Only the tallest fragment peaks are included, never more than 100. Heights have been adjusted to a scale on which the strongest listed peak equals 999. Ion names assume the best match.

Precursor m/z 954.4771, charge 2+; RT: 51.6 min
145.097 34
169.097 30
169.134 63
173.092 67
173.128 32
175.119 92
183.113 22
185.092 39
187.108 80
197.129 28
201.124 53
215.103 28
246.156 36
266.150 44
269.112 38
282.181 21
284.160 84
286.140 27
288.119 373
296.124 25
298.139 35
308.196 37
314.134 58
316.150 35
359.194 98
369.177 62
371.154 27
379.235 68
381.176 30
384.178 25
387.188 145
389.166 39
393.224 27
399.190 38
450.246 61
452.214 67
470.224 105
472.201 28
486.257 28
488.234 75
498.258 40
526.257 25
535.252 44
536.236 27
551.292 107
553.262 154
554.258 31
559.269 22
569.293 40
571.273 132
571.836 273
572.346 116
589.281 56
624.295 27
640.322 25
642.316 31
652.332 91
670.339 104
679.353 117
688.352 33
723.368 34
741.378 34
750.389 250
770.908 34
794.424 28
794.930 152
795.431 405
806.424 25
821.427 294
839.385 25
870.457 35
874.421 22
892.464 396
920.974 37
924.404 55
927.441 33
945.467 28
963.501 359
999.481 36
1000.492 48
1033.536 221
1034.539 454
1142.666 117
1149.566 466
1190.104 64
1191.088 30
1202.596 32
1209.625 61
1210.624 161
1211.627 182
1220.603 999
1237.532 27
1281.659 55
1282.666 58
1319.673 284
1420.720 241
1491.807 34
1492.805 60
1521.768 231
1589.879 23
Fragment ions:
m/z 175.119: y1
m/z 246.156: y2
m/z 393.224: y3
m/z 450.246: y4
m/z 551.292: y5
m/z 679.353: y6
m/z 750.389: y7
m/z 821.427: y8
m/z 892.464: y9
m/z 963.501: y10
m/z 1034.539: y11
m/z 1149.566: y12
m/z 1220.603: y13
m/z 1319.673: y14
m/z 1420.720: y15
m/z 1521.768: y16
m/z 173.092: b2
m/z 288.119: b3
m/z 387.188: b4
m/z 488.234: b5
m/z 589.281: b6
m/z 688.352: b7
m/z 874.421: b9
m/z 1202.596: y13-H2O
m/z 369.177: b4-H2O
m/z 470.224: b5-H2O
m/z 571.273: b6-H2O
m/z 670.339: b7-H2O
m/z 741.378: b8-H2O
m/z 927.441: b10-H2O
m/z 145.097: a2
m/z 359.194: a4
m/z 173.128: internal-VT-CO
m/z 183.113: internal-VT-H2O
m/z 187.108: internal-DV-CO
m/z 201.124: internal-VT
m/z 215.103: internal-DV
m/z 286.140: internal-ADV
m/z 298.139: internal-DVT-H2O
m/z 316.150: internal-DVT
Top hit: TADVTTVADAAAAAQTGFAR - very high, 99%
Elemental formula: C80H130N24O30
Calculated monoisotopic mass: 1906.9385 Da
Bond coverage: 18 of 19
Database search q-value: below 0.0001
Protein: Proline--tRNA ligase (proS, Q0RBM4)
Residues: 400-419
Species: Frankia alni
Observed mass: 1906.940 Da

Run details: Taxonomy: Frankia alni ACN14a. Recorded for this sample: strain: ACN14a. The proteins were cleaved with trypsin. Tandem mass spectra were obtained on Q Exactive.